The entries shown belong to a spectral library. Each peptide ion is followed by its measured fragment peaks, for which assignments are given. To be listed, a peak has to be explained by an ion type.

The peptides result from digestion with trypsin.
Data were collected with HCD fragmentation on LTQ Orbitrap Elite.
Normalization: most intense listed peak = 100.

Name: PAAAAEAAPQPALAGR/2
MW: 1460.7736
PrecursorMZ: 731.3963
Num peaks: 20
141.1028 11 a2
169.0969 21 b2
175.1199 12 y1
240.1349 32 b3
283.1771 8 a4
311.1717 31 b4
354.2158 9 a5
382.2090 15 b5
511.2507 23 b6
582.2862 20 b7
584.3528 11 y6
653.3268 12 b8
722.3979 11 precursor-H2O++
809.4641 100 y8
880.5037 38 y9
951.5400 34 y10
1080.5802 28 y11
1151.6124 30 y12
1222.6655 14 y13
1293.6885 8 y14
Estimated probability: 99%

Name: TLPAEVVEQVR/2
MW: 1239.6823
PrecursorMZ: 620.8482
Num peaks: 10
175.1195 100 y1
187.1443 55 a2
385.2214 35 y3-NH3
402.2462 20 y3
513.7883 63 y9++
531.2988 20 y4
630.3632 30 y5
729.4334 28 y6
858.4689 26 y7
1026.5663 48 y9
Estimated probability: 99%

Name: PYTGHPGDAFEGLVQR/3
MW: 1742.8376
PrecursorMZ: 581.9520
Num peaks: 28
120.0813 55 F immonium
136.0764 37 Y immonium
175.1198 23 y1
233.1285 55 a2
261.1245 17 b2
270.1108 11 internal PGD
296.1357 26 internal TGH
303.1768 16 y2
341.1461 13 internal PGDA
402.2457 25 y3
413.1801 31 b8++
448.7007 25 b9++
459.1982 27 internal YTGH
515.3331 14 y4
528.2593 28 a5
556.2504 36 b5
572.3516 100 y5
594.8057 33 y11++
663.3297 11 y12++
701.3960 65 y6
742.3668 39 y14++
823.9059 35 y15++
848.4624 24 y7
896.3943 21 b9
919.4996 22 y8
1034.5302 17 y9
1091.5496 17 y10
1188.6067 84 y11
Estimated probability: 99%